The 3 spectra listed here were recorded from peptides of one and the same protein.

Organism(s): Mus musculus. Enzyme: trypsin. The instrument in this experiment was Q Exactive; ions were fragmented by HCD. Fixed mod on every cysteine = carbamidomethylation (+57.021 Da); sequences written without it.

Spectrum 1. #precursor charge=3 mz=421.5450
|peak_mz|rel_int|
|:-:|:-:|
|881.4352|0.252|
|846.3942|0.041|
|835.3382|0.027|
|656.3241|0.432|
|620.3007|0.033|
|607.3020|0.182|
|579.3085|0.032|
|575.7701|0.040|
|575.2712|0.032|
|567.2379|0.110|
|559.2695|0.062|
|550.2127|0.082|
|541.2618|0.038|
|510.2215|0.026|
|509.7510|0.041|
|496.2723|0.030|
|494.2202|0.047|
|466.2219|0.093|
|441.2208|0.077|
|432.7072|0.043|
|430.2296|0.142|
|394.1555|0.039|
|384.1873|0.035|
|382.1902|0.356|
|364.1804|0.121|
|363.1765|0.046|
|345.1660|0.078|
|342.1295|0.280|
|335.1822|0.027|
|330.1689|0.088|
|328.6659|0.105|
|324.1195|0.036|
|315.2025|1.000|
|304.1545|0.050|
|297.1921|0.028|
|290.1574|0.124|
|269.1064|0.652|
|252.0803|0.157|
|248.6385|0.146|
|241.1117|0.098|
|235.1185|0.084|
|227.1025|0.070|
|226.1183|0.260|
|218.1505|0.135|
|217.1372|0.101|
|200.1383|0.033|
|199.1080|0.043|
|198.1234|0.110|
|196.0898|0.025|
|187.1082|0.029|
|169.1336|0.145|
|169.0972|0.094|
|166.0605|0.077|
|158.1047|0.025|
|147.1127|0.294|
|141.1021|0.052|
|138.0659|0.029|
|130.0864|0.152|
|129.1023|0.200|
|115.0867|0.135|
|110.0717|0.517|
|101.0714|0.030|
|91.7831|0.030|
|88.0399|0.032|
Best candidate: LMHPQPEDPAK - confident, 99%
Identified fragments: 88.04: D immonium, 101.07: Q immonium, 110.07: H immonium, 129.10: y1-H2O+, 130.09: y1-NH3+, 141.10: int PA-CO, 147.11: y1+, 158.10: y3++, 169.10: int PA, 198.12: int PQ-CO, 199.11: int PE-CO, 200.14: y2-H2O+, 217.14: a2+, 218.15: y2+, 226.12: int PQ, 227.10: int PE, 235.12: int HP, 241.11: int MH-CO, 269.11: int MH, 297.19: y3-H2O+, 304.15: b5++, 315.20: y3+, 324.12: int PED-H2O, 328.67: y6++, 342.13: int PED, 363.18: int HPQ, 364.18: b3-H2O+, 382.19: b3+, 430.23: y4+, 432.71: y8-NH3++, 441.22: y8++, 494.22: int MHPQ, 509.75: y9++, 510.22: int PEDPA, 541.26: y5-H2O+, 559.27: y5+, 567.24: int PQPED, 575.27: y10++, 575.77: y10++ M+1, 579.31: a5+, 607.30: b5+, 656.32: y6+, 881.44: y8+

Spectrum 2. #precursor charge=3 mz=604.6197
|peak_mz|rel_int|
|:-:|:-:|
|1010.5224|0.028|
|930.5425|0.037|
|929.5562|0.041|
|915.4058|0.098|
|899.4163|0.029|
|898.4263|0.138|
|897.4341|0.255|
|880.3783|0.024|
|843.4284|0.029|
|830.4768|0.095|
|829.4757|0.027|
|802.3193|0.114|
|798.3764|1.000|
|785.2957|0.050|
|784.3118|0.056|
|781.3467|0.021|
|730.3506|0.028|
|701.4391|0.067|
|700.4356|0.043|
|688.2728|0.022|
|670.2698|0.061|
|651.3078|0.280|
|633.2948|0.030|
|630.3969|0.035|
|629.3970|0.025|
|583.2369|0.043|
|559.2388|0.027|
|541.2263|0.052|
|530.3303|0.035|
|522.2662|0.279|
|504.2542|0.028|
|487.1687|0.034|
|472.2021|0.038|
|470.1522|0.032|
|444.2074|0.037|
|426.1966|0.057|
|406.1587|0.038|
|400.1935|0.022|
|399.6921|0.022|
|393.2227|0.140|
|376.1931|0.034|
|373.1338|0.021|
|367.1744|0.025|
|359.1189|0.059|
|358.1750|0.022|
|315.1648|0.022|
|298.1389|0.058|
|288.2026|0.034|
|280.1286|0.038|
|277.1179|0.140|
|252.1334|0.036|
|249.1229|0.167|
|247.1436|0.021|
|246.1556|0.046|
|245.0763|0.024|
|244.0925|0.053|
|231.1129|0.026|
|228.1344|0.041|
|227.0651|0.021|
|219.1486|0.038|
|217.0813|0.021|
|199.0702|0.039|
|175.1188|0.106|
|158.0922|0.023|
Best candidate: ESVQDENLVFEEFAR - confident, 99%
Identified fragments: 158.09: y1-NH3+, 175.12: y1+, 199.07: b2-H2O+, 217.08: b2+, 219.15: int VF-CO, 227.07: int DE-H2O, 228.13: int VQ, 244.09: int QD, 245.08: int DE, 246.16: y2+, 247.14: int VF, 249.12: int FE-CO, 277.12: int FE, 298.14: b3-H2O+, 315.16: int SVQ, 359.12: int DEN, 373.13: int QDE, 376.19: y3-NH3+, 393.22: y3+, 399.69: y6++, 400.19: y6++ M+1, 406.16: int FEE, 426.20: b4-H2O+, 444.21: b4+, 472.20: int VQDE, 504.25: y4-H2O+, 522.27: y4+, 541.23: b5-H2O+, 559.24: b5+, 633.29: y5-H2O+, 651.31: y5+, 670.27: b6-H2O+, 688.27: b6+, 781.35: y6-NH3+, 784.31: b7-H2O+, 785.30: b7-NH3+, 798.38: y6+, 802.32: b7+, 915.41: b8+, 1010.52: y8+

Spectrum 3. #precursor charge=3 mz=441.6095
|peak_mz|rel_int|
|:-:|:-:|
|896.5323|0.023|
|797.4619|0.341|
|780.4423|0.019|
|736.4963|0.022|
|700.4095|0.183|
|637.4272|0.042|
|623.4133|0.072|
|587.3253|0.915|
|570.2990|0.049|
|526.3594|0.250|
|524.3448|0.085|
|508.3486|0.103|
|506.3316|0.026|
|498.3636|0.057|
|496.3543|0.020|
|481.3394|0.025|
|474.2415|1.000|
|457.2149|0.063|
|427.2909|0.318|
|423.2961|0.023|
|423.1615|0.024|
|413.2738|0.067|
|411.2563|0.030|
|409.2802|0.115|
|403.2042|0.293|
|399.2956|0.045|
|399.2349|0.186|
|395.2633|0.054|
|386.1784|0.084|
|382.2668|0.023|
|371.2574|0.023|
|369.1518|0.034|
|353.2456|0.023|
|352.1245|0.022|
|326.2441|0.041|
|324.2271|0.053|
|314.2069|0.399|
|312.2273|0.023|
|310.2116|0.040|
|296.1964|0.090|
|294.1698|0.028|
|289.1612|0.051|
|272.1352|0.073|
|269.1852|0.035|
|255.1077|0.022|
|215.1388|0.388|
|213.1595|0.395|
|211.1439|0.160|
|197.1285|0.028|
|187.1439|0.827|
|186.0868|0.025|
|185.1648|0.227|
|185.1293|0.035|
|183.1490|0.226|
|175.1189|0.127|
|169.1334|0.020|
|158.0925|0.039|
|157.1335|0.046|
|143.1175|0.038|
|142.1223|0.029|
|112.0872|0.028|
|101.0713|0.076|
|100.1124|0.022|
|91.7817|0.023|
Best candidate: TLVLVPLLANNR - confident, 99%
Identified fragments: 112.09: R-NH3 immonium, 157.13: int LA-CO, 158.09: y1-NH3+, 175.12: y1+, 183.15: int PL-CO, 185.13: int LA, 185.16: int LV-CO, 186.09: int AN, 187.14: a2+, 197.13: b2-H2O+, 211.14: int PL, 213.16: int LV, 215.14: b2+, 272.14: y2-NH3+, 289.16: y2+, 294.17: y5++, 296.20: b3-H2O+, 310.21: int LVP, 312.23: int VLV, 314.21: b3+, 324.23: int PLL, 326.24: int LVL, 386.18: y3-NH3+, 395.26: int PLLA, 399.23: y7++, 399.30: a4+, 403.20: y3+, 409.28: b4-H2O+, 423.30: int LVPL, 427.29: b4+, 457.21: y4-NH3+, 474.24: y4+, 498.36: a5+, 508.35: b5-H2O+, 526.36: b5+, 570.30: y5-NH3+, 587.33: y5+, 623.41: b6+, 700.41: y6+, 736.50: b7+, 780.44: y7-NH3+, 797.46: y7+, 896.53: y8+

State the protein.
S-arrestin (Sag, P20443).

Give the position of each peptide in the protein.
TLVLVPLLANNR (278-289), LMHPQPEDPAK (356-366), ESVQDENLVFEEFAR (367-381).

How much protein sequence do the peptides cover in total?
Coverage by residue: 38 of 403 (9%).